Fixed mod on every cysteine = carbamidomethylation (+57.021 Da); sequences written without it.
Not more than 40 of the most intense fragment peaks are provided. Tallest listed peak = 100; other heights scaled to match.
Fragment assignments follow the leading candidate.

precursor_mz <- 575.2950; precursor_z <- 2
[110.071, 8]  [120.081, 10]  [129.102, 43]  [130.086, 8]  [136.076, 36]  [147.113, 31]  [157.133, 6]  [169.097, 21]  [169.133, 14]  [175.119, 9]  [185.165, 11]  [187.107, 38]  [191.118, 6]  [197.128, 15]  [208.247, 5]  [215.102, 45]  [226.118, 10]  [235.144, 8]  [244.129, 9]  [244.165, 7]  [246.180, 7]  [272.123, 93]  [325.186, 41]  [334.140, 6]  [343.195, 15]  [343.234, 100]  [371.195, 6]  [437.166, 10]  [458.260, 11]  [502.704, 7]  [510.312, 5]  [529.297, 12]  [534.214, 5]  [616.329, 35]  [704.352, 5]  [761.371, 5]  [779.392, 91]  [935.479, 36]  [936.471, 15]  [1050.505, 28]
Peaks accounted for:
- y3, 343.23
- b3, 272.12
- y7, 779.39
- b2, 215.10
- y1-H2O, 129.10
- a2, 187.11
- y9, 935.48
- Imm-Y, 136.08
- y6, 616.33
- y1, 147.11
- y10, 1050.51
- internal PV, 197.13
- a4, 343.20
- internal PV-CO, 169.13
- y5, 529.30
- y4, 458.26
- internal YSAD, 437.17
- a3, 244.13
- y1-NH3, 130.09
- y2, 246.18
- b4, 371.20
Sequence: VDGVYSADPVK
Conf.: 0.99
Modified residues: none
Formula: C51H80N12O18
Error: +3.6 ppm
Bond coverage: 10 of 10
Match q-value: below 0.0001

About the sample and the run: The digestion used trypsin. Recorded with HCD fragmentation (instrument: Q Exactive).